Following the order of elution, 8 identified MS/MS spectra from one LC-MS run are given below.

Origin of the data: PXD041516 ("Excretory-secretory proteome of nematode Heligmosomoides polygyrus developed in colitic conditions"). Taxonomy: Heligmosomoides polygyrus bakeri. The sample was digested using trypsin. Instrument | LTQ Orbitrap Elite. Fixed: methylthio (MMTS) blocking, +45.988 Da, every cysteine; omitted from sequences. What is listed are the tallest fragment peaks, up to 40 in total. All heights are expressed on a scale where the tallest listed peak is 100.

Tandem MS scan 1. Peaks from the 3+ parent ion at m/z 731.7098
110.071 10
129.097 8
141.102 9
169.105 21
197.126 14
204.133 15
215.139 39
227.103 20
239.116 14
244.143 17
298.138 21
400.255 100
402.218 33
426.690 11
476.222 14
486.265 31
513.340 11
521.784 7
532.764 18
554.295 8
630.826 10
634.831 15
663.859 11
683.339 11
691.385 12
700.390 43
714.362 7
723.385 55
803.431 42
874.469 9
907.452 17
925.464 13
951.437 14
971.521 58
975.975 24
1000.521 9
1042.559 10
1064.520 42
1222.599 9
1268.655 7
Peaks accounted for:
971.521: y9
803.431: y7
215.139: a2
402.218: y7^2
486.265: y9^2
298.138: internal-APE
907.452: b9-H2O
634.831: y12^2
925.464: b9
1042.559: y10
1222.599: b12
874.469: y8
1268.655: y12
521.784: y10^2
Matches:
- EIEADKPAAPEAPAPVYEAPK | 0.90

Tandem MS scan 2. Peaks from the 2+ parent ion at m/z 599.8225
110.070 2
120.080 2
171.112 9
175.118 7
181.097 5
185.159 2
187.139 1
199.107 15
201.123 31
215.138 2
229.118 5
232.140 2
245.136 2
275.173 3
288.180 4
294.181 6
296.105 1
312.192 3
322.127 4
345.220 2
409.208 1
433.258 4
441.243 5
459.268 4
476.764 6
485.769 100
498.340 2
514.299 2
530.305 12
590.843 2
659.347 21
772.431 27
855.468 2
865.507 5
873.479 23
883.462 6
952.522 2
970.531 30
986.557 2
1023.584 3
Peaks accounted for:
485.769: y9^2
201.123: a2
970.531: y9
772.431: y7
873.479: y8
659.347: y6
199.107: internal-PT
530.305: y5
171.112: internal-LG
175.118: y1
476.764: y9-H2O^2
294.181: internal-IPT-H2O
181.097: internal-PT-H2O
229.118: b2
459.268: y4
312.192: internal-IPT
232.140: y2
952.522: y9-H2O
855.468: y8-H2O
345.220: y3
215.138: internal-TL
409.208: b4-H2O
Matches:
- DIPTLEANLGR | 0.99

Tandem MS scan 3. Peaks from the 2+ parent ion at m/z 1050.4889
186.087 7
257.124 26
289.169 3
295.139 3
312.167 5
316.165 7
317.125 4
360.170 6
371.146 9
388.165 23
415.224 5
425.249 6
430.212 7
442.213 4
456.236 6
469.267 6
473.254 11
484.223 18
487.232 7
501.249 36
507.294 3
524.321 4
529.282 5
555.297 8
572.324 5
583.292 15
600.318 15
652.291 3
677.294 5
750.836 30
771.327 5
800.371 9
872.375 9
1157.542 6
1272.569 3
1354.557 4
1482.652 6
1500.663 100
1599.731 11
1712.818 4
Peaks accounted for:
1500.663: y14
501.249: b5
750.836: y14^2
257.124: b3
388.165: b4
484.223: b5-NH3
600.318: b6
583.292: b6-NH3
473.254: a5
1599.731: y15
872.375: y8
800.371: y15^2
186.087: b2
430.212: internal-NAML
1157.542: y11
1482.652: y14-H2O
360.170: a4
572.324: a6
771.327: y7
1712.818: y16
1272.569: y12
Matches:
- ANAMLVPMDATITHDDDAAK | 0.90

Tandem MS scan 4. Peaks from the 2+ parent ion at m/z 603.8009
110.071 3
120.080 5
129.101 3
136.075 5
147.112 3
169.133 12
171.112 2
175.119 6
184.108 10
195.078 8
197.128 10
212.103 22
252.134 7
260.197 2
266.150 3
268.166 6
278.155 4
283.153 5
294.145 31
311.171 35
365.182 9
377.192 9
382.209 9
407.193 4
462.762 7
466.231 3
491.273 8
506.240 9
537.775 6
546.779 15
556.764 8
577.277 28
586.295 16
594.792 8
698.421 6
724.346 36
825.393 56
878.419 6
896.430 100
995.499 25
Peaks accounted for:
896.430: y8
825.393: y7
724.346: y6
311.171: b3
294.145: b3-NH3
577.277: y5
995.499: y9
212.103: b2
546.779: y10^2
169.133: internal-PV-CO
184.108: a2
197.128: internal-PV
365.182: b4-NH3
506.240: y4
382.209: b4
195.078: b2-NH3
594.792: precursor-H2O^2
537.775: y10-H2O^2
175.119: y1
878.419: y8-H2O
268.166: internal-PVA
120.080: immonium F
466.231: b5-NH3
171.112: internal-VA
Matches:
- NPVATFAEMAR | 0.99

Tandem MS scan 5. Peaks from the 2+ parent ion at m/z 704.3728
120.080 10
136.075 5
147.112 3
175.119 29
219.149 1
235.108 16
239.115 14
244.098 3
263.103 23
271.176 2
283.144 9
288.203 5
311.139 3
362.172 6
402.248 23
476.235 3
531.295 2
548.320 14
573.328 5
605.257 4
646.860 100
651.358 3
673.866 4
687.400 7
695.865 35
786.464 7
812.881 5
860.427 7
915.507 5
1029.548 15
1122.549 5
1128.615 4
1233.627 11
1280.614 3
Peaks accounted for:
646.860: y10^2
695.865: precursor-NH3^2
175.119: y1
263.103: b2
402.248: y6^2
235.108: a2
1029.548: y8-NH3
548.320: y4
1233.627: b10
120.080: immonium F
786.464: y6-NH3
687.400: y5-NH3
860.427: b7
362.172: b3
288.203: y2
573.328: y9^2
915.507: y7-NH3
136.075: immonium Y
605.257: b5
1128.615: y9-NH3
531.295: y4-NH3
271.176: y2-NH3
Matches:
- DFVNEVRPYLR | 0.99

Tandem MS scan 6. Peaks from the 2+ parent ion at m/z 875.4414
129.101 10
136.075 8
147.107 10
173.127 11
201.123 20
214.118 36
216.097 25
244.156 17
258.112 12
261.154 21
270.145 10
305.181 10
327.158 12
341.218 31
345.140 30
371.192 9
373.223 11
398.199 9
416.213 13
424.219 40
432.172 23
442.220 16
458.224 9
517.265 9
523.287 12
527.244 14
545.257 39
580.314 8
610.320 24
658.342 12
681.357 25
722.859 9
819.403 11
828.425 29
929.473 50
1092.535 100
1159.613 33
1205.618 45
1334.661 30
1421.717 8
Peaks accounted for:
1092.535: y9
929.473: y8
1205.618: y10
424.219: y3
545.257: b5
1334.661: y11
345.140: internal-SQE
828.425: y7
216.097: internal-SQ
681.357: y6
610.320: y5
432.172: internal-SSQE
261.154: y2
201.123: b2
527.244: b5-H2O
416.213: b4
523.287: y4
658.342: b6
173.127: a2
270.145: b3-H2O
129.101: y1-H2O
371.192: internal-QEI
517.265: a5
722.859: y12-H2O^2
458.224: internal-SQEI
398.199: b4-H2O
136.075: immonium Y
Matches:
- LSSQEIYTFASVYNK | 0.99

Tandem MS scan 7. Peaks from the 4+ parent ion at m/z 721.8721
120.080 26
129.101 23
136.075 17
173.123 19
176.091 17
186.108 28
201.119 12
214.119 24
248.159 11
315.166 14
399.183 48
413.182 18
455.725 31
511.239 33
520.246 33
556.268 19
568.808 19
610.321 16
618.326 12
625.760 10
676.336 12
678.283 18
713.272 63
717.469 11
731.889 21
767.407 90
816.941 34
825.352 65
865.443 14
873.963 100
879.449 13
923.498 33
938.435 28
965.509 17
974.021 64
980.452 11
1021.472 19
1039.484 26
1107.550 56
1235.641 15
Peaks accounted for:
873.963: y15^2
767.407: y13^2
825.352: b6
974.021: y17^2
1107.550: y9
816.941: y14^2
511.239: b8-H2O^2
923.498: y16^2
520.246: b8^2
938.435: b7
120.080: immonium F
1039.484: b8
214.119: internal-VN
129.101: y1-H2O
731.889: y12^2
1021.472: b8-H2O
678.283: b5
413.182: b6^2
136.075: immonium Y
965.509: y17-NH3^2
610.321: y5
1235.641: y10
865.443: y15-NH3^2
315.166: internal-TVN
676.336: b11^2
618.326: y10^2
248.159: y2
Matches:
- YDRDQFITVNVANIKPDWVSQFTK | 0.99

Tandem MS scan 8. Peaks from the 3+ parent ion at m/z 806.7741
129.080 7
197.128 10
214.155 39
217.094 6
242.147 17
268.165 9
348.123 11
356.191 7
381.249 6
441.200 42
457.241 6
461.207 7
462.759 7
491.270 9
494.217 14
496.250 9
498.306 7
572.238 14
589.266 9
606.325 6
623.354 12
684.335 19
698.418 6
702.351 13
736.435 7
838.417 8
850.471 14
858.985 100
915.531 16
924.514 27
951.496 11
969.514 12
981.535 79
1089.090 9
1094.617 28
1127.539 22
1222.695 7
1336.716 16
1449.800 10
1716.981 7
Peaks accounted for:
858.985: y16^2
981.535: y9
441.200: b4-NH3
214.155: a2
1094.617: y10
924.514: y8
684.335: b6-H2O
242.147: b2
1336.716: y12
915.531: y17^2
850.471: y16-NH3^2
572.238: b5-NH3
702.351: b6
969.514: b9
623.354: internal-PGILNQ
951.496: b9-H2O
348.123: internal-TDM
1449.800: y13
589.266: b5
1089.090: y20^2
268.165: internal-LPG
491.270: y9^2
838.417: b8-H2O
1716.981: y16
462.759: y8^2
461.207: internal-ITDM
1222.695: y11
498.306: y4
356.191: internal-LNQ
698.418: y6
381.249: internal-LPGI
Matches:
- QITDMLPGILNQLGPESLTHLK | 0.99